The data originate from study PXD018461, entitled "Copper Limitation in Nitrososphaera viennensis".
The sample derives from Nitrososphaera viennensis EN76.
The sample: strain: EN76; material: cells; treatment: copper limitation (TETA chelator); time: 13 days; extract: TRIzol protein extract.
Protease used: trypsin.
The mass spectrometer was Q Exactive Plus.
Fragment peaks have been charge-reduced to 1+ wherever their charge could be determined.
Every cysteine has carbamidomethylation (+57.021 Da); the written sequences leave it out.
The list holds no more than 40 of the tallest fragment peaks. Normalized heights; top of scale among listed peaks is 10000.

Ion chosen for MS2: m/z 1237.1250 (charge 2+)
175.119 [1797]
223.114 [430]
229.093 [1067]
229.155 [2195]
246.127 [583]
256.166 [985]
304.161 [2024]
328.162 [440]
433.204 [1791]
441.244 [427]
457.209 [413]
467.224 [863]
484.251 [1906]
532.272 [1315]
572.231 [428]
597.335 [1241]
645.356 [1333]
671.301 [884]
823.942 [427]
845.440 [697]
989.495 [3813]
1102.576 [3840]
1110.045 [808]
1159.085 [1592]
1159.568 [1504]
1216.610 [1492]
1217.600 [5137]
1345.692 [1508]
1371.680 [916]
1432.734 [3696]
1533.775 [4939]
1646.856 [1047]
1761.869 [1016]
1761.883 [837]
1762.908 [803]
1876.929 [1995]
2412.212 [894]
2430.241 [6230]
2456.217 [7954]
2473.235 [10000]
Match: (carb)-IVNNLDDLTSKDLGSAELVEER
Probability correct: 75%
Measured neutral mass: 2472.235 Da
Fragment matches:
y(1)	175.12
int(NN)	229.09
b(2)	256.17
y(2)	304.16
int(VNN)	328.16
y(3)	433.20
int(VNNL)	441.24
b(4)-17	467.22
b(4)	484.25
y(4)	532.27
b(5)	597.34
y(5)	645.36
y(15)^2	823.94
y(7)	845.44
y(9)	989.50
y(10)	1102.58
y(21)^2	1159.09
y(11)	1217.60
y(12)	1345.69
b(12)	1371.68
y(13)	1432.73
y(14)	1533.78
y(15)	1646.86
y(16)	1761.88
y(17)	1876.93
precursor	2473.24